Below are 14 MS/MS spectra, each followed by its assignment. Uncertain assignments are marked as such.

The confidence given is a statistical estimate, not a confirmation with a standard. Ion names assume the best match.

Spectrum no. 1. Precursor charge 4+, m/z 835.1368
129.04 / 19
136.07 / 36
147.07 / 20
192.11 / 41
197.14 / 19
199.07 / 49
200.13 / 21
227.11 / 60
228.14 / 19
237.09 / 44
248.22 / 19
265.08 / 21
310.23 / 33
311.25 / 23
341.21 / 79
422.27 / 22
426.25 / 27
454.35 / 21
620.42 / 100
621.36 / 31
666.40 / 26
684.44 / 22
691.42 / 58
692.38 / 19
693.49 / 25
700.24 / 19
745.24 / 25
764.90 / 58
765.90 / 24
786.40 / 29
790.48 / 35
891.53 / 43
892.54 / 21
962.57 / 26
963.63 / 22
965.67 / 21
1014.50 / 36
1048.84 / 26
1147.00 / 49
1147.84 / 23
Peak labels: none made
Matches: unidentified

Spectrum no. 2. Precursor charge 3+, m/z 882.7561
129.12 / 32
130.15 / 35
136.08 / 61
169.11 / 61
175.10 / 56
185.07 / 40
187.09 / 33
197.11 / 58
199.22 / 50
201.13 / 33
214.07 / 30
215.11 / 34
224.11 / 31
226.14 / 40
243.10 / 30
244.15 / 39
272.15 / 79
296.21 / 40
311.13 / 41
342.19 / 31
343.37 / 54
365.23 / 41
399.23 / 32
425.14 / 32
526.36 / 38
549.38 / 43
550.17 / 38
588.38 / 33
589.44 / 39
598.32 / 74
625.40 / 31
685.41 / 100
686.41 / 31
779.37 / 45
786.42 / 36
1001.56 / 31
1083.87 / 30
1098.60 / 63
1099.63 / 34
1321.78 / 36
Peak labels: none made
Matches: none found

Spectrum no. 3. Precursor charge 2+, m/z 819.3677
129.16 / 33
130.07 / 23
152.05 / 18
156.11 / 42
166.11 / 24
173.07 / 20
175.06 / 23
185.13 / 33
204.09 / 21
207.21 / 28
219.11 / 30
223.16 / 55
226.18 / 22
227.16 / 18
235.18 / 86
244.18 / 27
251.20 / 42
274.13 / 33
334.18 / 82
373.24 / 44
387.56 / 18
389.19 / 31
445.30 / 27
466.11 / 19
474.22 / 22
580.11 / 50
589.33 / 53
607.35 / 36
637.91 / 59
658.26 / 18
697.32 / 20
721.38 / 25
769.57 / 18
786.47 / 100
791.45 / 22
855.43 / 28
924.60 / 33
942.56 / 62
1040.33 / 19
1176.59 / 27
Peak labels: 175.06 y1, 223.16 a2, 251.20 b2, 373.24 y3, 474.22 y4, 589.33 y10^2, 637.91 y11^2, 769.57 y7-NH3, 786.47 y7, 855.43 y8-H3PO4, 942.56 y9-H3PO4, 1040.33 y9, 1176.59 y11-H3PO4
Matches:
* SYIPHSS(+79.97)PSQTPTR - 60%
* SYIPHS(+79.97)SPSQTPTR - 35%
Protein's organism: Mus musculus

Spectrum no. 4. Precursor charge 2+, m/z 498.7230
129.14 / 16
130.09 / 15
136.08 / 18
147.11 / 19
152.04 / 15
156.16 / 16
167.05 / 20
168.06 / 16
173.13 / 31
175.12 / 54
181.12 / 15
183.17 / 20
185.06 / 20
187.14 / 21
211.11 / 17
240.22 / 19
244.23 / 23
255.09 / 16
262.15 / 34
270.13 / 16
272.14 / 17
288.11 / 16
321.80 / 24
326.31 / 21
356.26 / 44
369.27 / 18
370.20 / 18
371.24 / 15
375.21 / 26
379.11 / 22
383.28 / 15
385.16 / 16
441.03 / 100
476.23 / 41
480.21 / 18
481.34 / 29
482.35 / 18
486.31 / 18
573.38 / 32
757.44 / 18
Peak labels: 175.12 y1, 211.11 b2-H2O, 262.15 y2, 326.31 b3, 375.21 y3, 573.38 y5-H3PO4
Matches:
* LDPDT(+79.97)ISR - 90%
* LDPDTIS(+79.97)R - 10%
Elemental formula: C38H66N11O18P | Mass error: -1.0 ppm | Bonds covered: 4 of 7 | Protein's organism: Mus musculus

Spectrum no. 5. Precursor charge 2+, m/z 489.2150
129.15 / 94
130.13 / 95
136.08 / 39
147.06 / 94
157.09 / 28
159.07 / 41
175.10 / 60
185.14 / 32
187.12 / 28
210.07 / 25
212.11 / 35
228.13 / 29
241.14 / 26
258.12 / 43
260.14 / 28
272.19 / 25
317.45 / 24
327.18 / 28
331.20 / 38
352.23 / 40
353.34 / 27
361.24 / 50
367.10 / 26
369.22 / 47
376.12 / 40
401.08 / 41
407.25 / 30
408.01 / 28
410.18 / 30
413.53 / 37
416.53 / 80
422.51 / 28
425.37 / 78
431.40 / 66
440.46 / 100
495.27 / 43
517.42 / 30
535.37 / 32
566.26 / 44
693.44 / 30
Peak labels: 157.09 y1-H2O, 175.10 y1, 258.12 b2, 272.19 y2, 327.18 b3-H3PO4, 369.22 y3, 407.25 b3-H2O, 440.46 p-H3PO4^2, 693.44 y7-H3PO4
Matches:
* WAS(+79.97)PSPPR - 55%
* WASPS(+79.97)PPR - 45%
Protein's organism: Mus musculus

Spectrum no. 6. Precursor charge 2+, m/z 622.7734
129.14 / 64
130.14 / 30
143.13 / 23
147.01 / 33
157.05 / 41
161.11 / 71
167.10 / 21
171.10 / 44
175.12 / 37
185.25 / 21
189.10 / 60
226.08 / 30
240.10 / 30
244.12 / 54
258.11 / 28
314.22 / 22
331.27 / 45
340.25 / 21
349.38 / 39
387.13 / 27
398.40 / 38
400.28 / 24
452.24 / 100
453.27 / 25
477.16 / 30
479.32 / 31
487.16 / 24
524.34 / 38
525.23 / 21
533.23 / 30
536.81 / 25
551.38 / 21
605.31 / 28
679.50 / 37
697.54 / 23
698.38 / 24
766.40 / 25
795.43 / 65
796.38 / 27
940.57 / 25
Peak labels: 129.14 y1-H2O, 147.01 y1, 161.11 a2, 171.10 b2-H2O, 189.10 b2, 258.11 b3-H2O, 314.22 y3-NH3, 331.27 y3, 398.40 y7^2, 400.28 y4-H3PO4, 487.16 y5-H3PO4, 697.54 y7-H3PO4, 698.38 y6, 795.43 y7, 796.38 y7+i
Matches:
* TSSSSPLSS(+79.97)PSK - 90%
* TSSSSPLS(+79.97)SPSK - 5%
Elemental formula: C47H82N13O24P | Mass error: -0.9 ppm | Bonds covered: 5 of 11 | Protein's organism: Mus musculus

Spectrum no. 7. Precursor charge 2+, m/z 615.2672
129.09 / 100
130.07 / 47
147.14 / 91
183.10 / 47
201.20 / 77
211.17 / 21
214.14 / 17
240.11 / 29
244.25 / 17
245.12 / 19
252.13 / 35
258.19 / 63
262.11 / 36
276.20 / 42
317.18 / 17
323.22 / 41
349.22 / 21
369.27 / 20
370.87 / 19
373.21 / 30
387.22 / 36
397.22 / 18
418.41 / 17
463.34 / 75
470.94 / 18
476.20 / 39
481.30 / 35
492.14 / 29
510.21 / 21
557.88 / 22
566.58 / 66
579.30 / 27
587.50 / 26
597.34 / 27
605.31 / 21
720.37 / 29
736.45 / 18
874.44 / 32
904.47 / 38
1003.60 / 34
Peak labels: 129.09 y1-H2O, 147.14 y1, 240.11 b2-H2O, 244.25 y2-H2O, 245.12 y2-NH3, 258.19 b2, 262.11 y2, 369.27 b3-H2O, 373.21 y7-H3PO4^2, 387.22 b3, 510.21 y4-H2O, 566.58 p-H3PO4^2, 874.44 y8-H3PO4, 1003.60 y9-H3PO4
Matches:
* KEELSDS(+79.97)VDK - 65%
* KEELS(+79.97)DSVDK - 35%
Protein's organism: Mus musculus

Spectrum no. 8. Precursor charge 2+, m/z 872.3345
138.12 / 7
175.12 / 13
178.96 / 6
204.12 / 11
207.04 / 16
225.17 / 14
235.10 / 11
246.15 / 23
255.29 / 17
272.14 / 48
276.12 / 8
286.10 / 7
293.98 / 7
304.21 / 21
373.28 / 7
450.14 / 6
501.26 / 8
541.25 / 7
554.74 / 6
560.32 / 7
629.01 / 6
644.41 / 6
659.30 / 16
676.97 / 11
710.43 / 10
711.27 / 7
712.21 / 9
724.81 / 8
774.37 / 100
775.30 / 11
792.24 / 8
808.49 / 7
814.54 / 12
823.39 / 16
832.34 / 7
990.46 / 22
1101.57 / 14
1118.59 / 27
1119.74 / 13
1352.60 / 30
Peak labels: 175.12 y1, 207.04 b2-H2O, 225.17 b2, 272.14 y2, 293.98 b3-H3PO4, 659.30 y5, 676.97 y11^2, 774.37 y6, 775.30 y6+i, 990.46 y8, 1118.59 y9, 1119.74 y9+i, 1352.60 y11
Matches:
* HSS(+79.97)PHQSEDEEEPR - 99%
Elemental formula: C66H99N22O32P | Mass error: +0.6 ppm | Bonds covered: 8 of 13 | Protein's organism: Mus musculus

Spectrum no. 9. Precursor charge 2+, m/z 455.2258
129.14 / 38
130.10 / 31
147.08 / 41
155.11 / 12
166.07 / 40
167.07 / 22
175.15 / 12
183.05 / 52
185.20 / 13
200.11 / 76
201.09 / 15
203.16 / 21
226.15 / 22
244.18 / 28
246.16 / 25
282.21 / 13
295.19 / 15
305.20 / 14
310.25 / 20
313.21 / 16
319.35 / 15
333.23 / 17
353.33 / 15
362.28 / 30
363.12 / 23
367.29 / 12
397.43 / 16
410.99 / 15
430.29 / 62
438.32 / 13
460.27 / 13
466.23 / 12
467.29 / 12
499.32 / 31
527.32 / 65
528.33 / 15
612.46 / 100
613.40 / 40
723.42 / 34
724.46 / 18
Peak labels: 129.14 y1-H2O, 147.08 y1, 183.05 b2-NH3, 200.11 b2, 246.16 y2, 295.19 b3-H2O, 313.21 b3, 333.23 y3, 430.29 y4, 499.32 y5-H3PO4, 612.46 y6-H3PO4, 613.40 y6-H3PO4+i
Matches:
* AQLS(+79.97)PSVK - 98%
Elemental formula: C36H65N10O15P | Mass error: +0.2 ppm | Bonds covered: 6 of 7 | Protein's organism: Mus musculus

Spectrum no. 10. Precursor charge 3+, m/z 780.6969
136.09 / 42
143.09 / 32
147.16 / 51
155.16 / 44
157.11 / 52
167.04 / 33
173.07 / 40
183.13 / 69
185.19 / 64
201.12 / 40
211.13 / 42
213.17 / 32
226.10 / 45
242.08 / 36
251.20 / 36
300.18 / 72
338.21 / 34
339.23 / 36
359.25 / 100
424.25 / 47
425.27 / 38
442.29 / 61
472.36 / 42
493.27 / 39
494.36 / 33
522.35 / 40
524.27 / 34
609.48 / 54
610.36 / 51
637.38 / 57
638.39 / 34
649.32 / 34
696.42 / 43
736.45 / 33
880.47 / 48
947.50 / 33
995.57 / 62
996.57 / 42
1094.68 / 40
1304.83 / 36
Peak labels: 147.16 y1, 173.07 a2, 183.13 b2-H2O, 201.12 b2, 359.25 y3, 472.36 y4, 609.48 y5, 696.42 y6, 736.45 y13^2, 880.47 y8, 995.57 y9, 996.57 y9+i, 1094.68 y10, 1304.83 y12
Matches:
* EADGSPAGPSS(+79.97)PLVDALSHLPDK - 50%
* EADGS(+79.97)PAGPSSPLVDALSHLPDK - 45%
Protein's organism: Mus musculus

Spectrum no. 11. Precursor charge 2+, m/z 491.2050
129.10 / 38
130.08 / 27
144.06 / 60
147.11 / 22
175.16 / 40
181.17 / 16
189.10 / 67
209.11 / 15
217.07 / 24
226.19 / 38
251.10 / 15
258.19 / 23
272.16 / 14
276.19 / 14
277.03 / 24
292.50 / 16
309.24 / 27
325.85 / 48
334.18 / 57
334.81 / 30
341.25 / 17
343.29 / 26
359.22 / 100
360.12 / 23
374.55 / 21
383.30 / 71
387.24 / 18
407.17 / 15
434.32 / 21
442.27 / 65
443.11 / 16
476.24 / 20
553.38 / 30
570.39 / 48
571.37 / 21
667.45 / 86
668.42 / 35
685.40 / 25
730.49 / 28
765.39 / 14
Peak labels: 175.16 y1, 189.10 a2, 217.07 b2, 334.18 y6-H3PO4^2, 334.81 y5^2, 341.25 y3-H2O, 359.22 y3, 360.12 y3+i, 383.30 y6^2, 570.39 y5-H3PO4, 571.37 y5-H3PO4+i, 667.45 y6-H3PO4, 765.39 y6
Matches:
* DTPQT(+79.97)PSR - 90%
Elemental formula: C36H61N12O18P | Mass error: -1.0 ppm | Bonds covered: 4 of 7 | Protein's organism: Mus musculus

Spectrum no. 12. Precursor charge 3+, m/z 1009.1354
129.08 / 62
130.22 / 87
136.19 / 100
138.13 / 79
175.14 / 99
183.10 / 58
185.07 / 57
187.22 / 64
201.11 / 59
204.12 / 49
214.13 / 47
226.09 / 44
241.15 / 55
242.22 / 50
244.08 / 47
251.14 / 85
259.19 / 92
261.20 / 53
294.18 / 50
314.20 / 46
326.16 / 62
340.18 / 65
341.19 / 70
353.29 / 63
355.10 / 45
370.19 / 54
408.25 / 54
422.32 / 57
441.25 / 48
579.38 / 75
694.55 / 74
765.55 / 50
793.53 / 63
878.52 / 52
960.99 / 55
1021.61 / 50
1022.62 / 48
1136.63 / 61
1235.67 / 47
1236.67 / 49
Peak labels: none made
Matches: not identified

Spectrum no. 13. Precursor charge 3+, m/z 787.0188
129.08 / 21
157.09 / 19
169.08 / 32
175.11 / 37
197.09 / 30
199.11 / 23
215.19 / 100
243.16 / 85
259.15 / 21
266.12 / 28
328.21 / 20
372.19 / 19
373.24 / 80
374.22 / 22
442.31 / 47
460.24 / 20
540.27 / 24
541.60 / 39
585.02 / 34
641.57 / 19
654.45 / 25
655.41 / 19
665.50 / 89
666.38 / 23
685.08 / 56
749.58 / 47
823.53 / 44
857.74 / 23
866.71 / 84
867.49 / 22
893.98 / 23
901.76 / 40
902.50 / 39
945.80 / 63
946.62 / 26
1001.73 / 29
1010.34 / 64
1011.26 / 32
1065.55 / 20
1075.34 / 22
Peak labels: 157.09 y1-H2O, 175.11 y1, 215.19 a2, 243.16 b2, 259.15 y2-NH3, 372.19 b3, 373.24 y3, 374.22 y3+i, 442.31 y4-H3PO4, 540.27 y4, 585.02 y11-H3PO4^2, 641.57 y12-H3PO4^2, 654.45 y6-H3PO4, 685.08 y13-H3PO4^2, 749.58 y20^3 or y14-H3PO4^2, 866.71 y16-H3PO4^2, 1065.55 y9-NH3 or a10
Matches:
* LEESASFESLSPSSRPDS(+79.97)PTR - 80%
* LEESASFESLS(+79.97)PSSRPDSPTR - 10%
* LEESASFESLSPSS(+79.97)RPDSPTR - 5%
Protein's organism: Mus musculus

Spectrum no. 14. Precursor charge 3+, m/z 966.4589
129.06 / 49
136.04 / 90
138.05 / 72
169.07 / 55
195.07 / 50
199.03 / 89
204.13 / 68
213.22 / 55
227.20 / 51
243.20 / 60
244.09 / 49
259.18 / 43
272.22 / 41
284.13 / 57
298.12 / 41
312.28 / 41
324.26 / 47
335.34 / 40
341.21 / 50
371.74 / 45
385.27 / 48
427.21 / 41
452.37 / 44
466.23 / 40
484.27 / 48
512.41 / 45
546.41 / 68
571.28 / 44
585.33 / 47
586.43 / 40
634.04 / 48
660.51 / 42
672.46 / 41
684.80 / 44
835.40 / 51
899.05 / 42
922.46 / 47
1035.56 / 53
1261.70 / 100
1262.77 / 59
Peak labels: none made
Matches: none found

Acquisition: This sample is of Mus musculus origin. Spectra from Orbitrap Fusion Lumos. Fragment m/z values are accurate only to about 0.5.